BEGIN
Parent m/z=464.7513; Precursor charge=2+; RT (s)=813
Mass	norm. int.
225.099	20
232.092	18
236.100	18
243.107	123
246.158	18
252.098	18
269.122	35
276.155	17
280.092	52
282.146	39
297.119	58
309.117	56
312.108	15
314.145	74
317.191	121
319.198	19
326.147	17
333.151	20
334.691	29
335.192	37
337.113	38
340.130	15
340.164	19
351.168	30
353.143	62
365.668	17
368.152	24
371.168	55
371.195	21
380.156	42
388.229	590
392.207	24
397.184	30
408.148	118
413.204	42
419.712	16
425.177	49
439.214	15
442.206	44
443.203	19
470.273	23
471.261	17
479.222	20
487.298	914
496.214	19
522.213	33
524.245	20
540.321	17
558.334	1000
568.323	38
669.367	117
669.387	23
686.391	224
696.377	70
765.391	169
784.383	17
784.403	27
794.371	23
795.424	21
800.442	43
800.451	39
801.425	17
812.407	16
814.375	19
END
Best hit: GANQAVAAAR (confidence 99%)
PTMs: none; Elemental formula: C37H65N15O13; Matched intensity: 70%; Bonds covered: 7 of 9; Species: Caulobacter vibrioides; Observed mass: 927.488 Da
Ion assignments:
ion	m/z
b(3)-H2O	225.10
b(3)	243.11
y(2)	246.16
ANQ internal	314.15
y(3)	317.19
y(7)-NH3++	335.19
b(4)	371.17
y(4)	388.23
y(8)-NH3++	392.21
b(5)-NH3	425.18
b(5)	442.21
y(5)-NH3	470.27
y(5)	487.30
b(6)-NH3	524.25
y(6)	558.33
y(7)-NH3	669.37
y(7)	686.39
y(8)	800.44

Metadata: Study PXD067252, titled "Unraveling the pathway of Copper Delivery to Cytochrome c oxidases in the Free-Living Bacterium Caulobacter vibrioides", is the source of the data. Sampled organism(s): Caulobacter vibrioides NA1000. Sample details: strain: NA1000; material: whole cells. Proteins were digested with trypsin. Measurements were performed with timsTOF Pro as the instrument.